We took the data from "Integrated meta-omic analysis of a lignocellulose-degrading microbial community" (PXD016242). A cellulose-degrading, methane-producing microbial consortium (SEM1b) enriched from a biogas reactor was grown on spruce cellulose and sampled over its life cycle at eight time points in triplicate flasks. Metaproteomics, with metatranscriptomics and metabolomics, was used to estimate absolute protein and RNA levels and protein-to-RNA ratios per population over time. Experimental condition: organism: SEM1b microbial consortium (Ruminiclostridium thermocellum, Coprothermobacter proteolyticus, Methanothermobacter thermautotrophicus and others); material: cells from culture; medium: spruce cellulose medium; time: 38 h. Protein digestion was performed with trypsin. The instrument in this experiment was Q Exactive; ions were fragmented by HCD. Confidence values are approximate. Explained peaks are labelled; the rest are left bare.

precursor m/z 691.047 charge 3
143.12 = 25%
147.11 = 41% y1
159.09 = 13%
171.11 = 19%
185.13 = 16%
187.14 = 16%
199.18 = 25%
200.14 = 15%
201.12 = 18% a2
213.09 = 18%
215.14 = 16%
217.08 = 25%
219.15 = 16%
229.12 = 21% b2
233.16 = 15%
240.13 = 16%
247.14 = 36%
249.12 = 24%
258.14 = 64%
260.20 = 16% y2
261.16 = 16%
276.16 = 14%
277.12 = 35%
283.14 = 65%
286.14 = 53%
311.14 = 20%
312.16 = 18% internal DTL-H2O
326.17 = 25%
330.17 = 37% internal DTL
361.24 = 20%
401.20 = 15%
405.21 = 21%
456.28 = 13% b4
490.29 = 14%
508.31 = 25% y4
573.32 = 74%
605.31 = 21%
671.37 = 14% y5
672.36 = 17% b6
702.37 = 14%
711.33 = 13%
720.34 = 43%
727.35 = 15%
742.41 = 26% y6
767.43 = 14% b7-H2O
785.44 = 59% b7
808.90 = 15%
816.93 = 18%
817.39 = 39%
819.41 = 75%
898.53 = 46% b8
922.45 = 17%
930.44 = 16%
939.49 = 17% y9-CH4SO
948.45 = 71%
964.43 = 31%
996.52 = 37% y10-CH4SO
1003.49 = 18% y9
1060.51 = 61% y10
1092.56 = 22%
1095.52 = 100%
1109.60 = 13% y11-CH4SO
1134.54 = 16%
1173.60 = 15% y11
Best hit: LDKVDTLIIGGGM[+15.9949]AYTFLK - 99%
Mods: oxidation on M13; Elemental formula: C95H155N21O28S; Calculated mass: 2070.1071 Da; Bond coverage: 12 of 18; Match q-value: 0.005; Protein match: Phosphoglycerate kinase (pgk, L7VTZ3); Position in protein: 213-231; Protein's organism: Thermoclostridium stercorarium; Cleavage: one end was not made by the enzyme; Residues whose order the peaks leave open: L1-D2, K3-V4, D5-T6, G11-M13, T16-F17